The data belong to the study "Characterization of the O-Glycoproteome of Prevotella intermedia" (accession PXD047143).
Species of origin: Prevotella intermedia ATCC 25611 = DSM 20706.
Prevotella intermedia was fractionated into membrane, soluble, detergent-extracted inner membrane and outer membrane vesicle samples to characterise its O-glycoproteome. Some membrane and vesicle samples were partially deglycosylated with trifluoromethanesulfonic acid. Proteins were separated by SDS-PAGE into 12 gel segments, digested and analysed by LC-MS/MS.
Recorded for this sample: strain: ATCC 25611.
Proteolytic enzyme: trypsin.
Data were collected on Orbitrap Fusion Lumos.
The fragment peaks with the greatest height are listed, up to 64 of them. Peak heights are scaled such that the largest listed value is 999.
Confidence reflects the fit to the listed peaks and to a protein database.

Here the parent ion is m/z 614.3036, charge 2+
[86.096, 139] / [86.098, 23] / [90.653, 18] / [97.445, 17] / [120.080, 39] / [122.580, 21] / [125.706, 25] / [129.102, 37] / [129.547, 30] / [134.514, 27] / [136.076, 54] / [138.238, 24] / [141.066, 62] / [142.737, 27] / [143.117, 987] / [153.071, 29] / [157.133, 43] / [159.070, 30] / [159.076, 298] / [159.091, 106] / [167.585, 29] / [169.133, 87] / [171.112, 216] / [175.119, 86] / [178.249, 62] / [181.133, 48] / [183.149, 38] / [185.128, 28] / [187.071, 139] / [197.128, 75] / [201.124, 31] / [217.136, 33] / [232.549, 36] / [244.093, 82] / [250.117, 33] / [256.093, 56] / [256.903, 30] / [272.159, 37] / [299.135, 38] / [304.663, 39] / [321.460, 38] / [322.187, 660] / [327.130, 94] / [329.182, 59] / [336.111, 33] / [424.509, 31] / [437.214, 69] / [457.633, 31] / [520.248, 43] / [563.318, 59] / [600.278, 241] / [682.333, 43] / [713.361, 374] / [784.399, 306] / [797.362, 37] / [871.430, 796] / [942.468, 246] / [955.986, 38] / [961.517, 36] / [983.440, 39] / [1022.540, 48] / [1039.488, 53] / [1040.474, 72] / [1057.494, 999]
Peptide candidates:
* GIDASALYDFR 0.99
Modifications: none; Molecular formula: C55H82N14O18; Cleavages seen: 9 of 10; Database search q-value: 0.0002; Specificity: one end was not made by the enzyme
Explained peaks: y9 = 1057.49, a2 = 143.12, y7 = 871.43, y2 = 322.19, y5 = 713.36, y6 = 784.40, internal-AS = 159.08, y8 = 942.47, y4 = 600.28, b2 = 171.11, internal-DA = 187.07, imm. L/I = 86.10, y1 = 175.12, y9-NH3 = 1040.47, y3 = 437.21, internal-AS-H2O = 141.07, imm. Y = 136.08, y9-H2O = 1039.49, y9-H2O²⁺ = 520.25, internal-AL-CO = 157.13, imm. F = 120.08, internal-SAL = 272.16, internal-AL = 185.13